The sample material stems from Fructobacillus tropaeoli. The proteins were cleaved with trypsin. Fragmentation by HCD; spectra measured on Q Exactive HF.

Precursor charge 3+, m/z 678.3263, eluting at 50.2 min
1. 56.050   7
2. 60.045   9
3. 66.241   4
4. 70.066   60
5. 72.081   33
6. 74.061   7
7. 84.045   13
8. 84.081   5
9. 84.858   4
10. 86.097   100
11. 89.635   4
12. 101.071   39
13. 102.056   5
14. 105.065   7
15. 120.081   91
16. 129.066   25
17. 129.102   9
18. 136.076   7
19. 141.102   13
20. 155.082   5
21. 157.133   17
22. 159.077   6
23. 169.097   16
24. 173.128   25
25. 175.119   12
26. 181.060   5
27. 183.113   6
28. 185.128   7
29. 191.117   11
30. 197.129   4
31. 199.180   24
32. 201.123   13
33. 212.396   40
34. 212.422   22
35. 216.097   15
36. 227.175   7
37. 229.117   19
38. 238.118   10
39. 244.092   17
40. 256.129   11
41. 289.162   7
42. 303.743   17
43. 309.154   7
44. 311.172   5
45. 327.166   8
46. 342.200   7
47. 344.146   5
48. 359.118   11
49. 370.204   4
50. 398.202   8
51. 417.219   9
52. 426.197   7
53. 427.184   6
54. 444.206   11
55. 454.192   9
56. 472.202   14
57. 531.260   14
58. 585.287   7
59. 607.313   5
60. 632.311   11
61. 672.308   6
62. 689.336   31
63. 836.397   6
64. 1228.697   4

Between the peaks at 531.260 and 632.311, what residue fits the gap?
gap=101.051; residue=threonine (T); residue mass=101.048

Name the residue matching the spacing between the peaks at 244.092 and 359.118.
The spacing of 115.026 matches aspartate (D), whose residue mass is 115.027.

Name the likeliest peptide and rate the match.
{"GADDLLSQPASAAFGTNQNR": "firm, 99%"}

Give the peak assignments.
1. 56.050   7 [?]
2. 60.045   9 [immonium S]
3. 66.241   4 [?]
4. 70.066   60 [immonium P]
5. 72.081   33 [?]
6. 74.061   7 [immonium T]
7. 84.045   13 [immonium Q-NH3]
8. 84.081   5 [?]
9. 84.858   4 [?]
10. 86.097   100 [immonium L/I]
11. 89.635   4 [?]
12. 101.071   39 [a2]
13. 102.056   5 [?]
14. 105.065   7 [?]
15. 120.081   91 [immonium F]
16. 129.066   25 [b2]
17. 129.102   9 [?]
18. 136.076   7 [?]
19. 141.102   13 [internal-PA-CO]
20. 155.082   5 [?]
21. 157.133   17 [?]
22. 159.077   6 [internal-AS]
23. 169.097   16 [internal-PA]
24. 173.128   25 [internal-LS-CO]
25. 175.119   12 [y1]
26. 181.060   5 [?]
27. 183.113   6 [internal-LS-H2O]
28. 185.128   7 [?]
29. 191.117   11 [?]
30. 197.129   4 [?]
31. 199.180   24 [internal-LL-CO]
32. 201.123   13 [internal-LS]
33. 212.396   40 [?]
34. 212.422   22 [?]
35. 216.097   15 [a3]
36. 227.175   7 [internal-LL]
37. 229.117   19 [internal-DL]
38. 238.118   10 [internal-PAS-H2O]
39. 244.092   17 [b3]
40. 256.129   11 [internal-PAS]
41. 289.162   7 [y2]
42. 303.743   17 [?]
43. 309.154   7 [?]
44. 311.172   5 [?]
45. 327.166   8 [internal-PASA]
46. 342.200   7 [internal-DLL]
47. 344.146   5 [internal-DDL]
48. 359.118   11 [b4]
49. 370.204   4 [?]
50. 398.202   8 [internal-PASAA]
51. 417.219   9 [y3]
52. 426.197   7 [?]
53. 427.184   6 [?]
54. 444.206   11 [a5]
55. 454.192   9 [b5-H2O]
56. 472.202   14 [b5]
57. 531.260   14 [y4]
58. 585.287   7 [b6]
59. 607.313   5 [?]
60. 632.311   11 [y5]
61. 672.308   6 [b7]
62. 689.336   31 [y6]
63. 836.397   6 [y7]
64. 1228.697   4 [?]

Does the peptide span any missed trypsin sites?
None present.

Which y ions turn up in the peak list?
y1, y2, y3, y4, y5, y6 and y7.

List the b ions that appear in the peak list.
b2, b3, b4, b5, b6 and b7.

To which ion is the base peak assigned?
Peak at m/z 86.097, assigned immonium L/I: the immonium ion of leucine or isoleucine.